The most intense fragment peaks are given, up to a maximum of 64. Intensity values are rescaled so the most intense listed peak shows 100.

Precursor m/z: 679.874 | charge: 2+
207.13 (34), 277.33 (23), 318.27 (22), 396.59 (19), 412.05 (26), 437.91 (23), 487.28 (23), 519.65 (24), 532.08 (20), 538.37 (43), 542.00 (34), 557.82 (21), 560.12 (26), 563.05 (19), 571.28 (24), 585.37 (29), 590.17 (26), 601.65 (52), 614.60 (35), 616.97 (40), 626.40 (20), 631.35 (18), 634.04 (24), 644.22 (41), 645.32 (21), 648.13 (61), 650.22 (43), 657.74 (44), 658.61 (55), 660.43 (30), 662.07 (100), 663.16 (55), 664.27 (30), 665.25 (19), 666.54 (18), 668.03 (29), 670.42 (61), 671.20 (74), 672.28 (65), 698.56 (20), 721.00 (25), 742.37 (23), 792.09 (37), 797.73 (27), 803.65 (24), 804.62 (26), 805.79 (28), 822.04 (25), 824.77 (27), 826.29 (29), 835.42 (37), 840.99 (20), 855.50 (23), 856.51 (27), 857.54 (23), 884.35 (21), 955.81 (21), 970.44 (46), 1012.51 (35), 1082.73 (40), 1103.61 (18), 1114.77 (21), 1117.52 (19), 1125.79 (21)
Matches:
#1 YLILNATQAESK(+8) | 35%
Precursor neutral mass: 1357.733 Da
Fragment assignments: y10(2+) (542.00) | y6 (671.20) | y7 (742.37) | y8 (856.51) | b9-18 (970.44) | y10 (1082.73) | b10 (1117.52)

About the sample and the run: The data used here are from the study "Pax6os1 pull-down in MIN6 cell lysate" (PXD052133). Taxon: Mus musculus. Experimental condition: strain: MIN6; material: cell lysate; treatment: RNA pull-down; bait: Pax6os1 (heavy) mixed with Slc16a1 3' UTR control (light). Proteins were subjected to digestion with trypsin. Spectra were recorded on Orbitrap Fusion using CID fragmentation. Low-resolution MS/MS; allow 0.5 m/z on fragment masses.